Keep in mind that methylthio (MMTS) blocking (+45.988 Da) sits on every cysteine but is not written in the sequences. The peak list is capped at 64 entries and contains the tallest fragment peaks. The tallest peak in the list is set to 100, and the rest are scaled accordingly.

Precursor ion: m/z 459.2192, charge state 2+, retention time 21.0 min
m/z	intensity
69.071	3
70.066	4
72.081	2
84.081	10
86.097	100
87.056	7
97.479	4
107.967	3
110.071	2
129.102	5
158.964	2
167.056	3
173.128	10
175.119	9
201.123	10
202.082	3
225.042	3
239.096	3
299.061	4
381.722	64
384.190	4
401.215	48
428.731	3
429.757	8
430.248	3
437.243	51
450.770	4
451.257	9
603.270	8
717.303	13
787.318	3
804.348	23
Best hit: ISNSDPER, probability 99%
PTMs: none | Calculated mass: 916.4250 Da | Cleavages seen: 5 of 7 | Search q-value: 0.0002 | Species: Saccharomyces cerevisiae | Residues whose order the peaks leave open: S4-D5, P6-E7
Marked peaks: 70.066 -> imm P, 86.097 -> imm L/I, 87.056 -> imm N, 173.128 -> a2, 175.119 -> y1, 201.123 -> b2, 202.082 -> SN internal, 384.190 -> b4-H2O, 401.215 -> y3, 603.270 -> y5, 787.318 -> y7-NH3, 804.348 -> y7

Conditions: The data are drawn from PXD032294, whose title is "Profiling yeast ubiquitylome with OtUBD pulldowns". The sample was obtained from Saccharomyces cerevisiae. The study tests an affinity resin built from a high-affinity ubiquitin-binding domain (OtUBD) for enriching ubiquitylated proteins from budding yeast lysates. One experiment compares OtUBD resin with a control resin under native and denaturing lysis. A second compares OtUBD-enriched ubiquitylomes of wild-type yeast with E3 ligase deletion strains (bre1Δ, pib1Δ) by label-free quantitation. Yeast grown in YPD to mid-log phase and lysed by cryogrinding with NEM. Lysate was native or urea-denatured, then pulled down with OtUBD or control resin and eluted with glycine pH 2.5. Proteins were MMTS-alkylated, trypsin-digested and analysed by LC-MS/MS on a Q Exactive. Recorded for this sample: material: whole cell lysate, affinity pulldown eluate; medium: YPD; time: mid-exponential phase. Enzyme: trypsin. The spectra were recorded on Q Exactive.